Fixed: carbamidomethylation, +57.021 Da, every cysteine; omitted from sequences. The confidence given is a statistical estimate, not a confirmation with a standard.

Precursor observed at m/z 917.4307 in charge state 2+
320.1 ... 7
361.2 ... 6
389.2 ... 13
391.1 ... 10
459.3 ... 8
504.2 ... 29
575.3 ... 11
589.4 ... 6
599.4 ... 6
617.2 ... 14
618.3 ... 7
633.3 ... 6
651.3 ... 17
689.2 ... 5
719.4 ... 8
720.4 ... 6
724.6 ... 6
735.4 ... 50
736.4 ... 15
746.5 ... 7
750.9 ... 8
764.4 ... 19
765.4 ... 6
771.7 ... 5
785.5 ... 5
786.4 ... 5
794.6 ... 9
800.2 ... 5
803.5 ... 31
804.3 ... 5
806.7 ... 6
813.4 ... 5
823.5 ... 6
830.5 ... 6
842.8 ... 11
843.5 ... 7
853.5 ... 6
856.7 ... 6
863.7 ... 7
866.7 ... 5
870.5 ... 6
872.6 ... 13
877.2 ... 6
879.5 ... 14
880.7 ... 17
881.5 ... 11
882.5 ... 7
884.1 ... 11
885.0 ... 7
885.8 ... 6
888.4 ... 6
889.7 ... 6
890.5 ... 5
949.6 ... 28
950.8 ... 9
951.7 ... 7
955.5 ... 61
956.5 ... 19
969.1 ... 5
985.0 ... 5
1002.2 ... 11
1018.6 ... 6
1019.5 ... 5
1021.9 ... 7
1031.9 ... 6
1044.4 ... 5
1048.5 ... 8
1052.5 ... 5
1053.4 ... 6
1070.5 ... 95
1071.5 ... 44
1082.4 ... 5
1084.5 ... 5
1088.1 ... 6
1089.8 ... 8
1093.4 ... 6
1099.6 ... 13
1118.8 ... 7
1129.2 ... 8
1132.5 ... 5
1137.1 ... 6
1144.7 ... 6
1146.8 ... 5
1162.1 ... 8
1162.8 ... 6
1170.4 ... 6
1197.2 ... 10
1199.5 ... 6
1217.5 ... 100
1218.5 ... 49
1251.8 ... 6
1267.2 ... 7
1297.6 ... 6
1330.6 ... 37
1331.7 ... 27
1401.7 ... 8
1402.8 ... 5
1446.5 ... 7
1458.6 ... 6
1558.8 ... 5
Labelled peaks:
389.2 y_3
575.3 y_5
735.4 y_6
955.5 y_8
1070.5 y_9
1217.5 y_10
1330.6 y_11
1401.7 y_12
1458.6 y_13
803.5 y_14^2
764.4 b_7
879.5 b_8
1099.6 b_10
1558.8 b_14
1052.5 y_9-H2O
1199.5 y_10-H2O
794.6 y_14-H2O^2
599.4 b_6-H2O
746.5 b_7-H2O
589.4 a_6
504.2 b_5 or y_4
765.4 b_7+i
956.5 y_8+i
1071.5 y_9+i
1218.5 y_10+i
1331.7 y_11+i
1402.8 y_12+i
Peptide call: IDFGALFN(deam)GYCADITR
Match confidence: very high, 99%
Not ruled out: none
Formula: C82H120N20O26S; Share of listed intensity explained: 56%; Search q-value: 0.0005; Protein: Xaa-pro aminopeptidase (pepP, Q5ZZM7); Organism: Mesomycoplasma hyopneumoniae; Measured neutral mass: 1832.847 Da

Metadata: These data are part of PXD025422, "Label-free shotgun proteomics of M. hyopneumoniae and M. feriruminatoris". The study covers Mesomycoplasma hyopneumoniae 232 and Mycoplasma feriruminatoris. Sample conditions: strain: 232; material: cells; medium: Hayflick medium without glucose with 0.5% sodium pyruvate; time: 48 h growth. The proteins underwent trypsin digestion. The peptide ions were fragmented by CID; the mass spectrometer was LTQ Orbitrap Velos. MS2 resolution: low (0.5 m/z tolerance).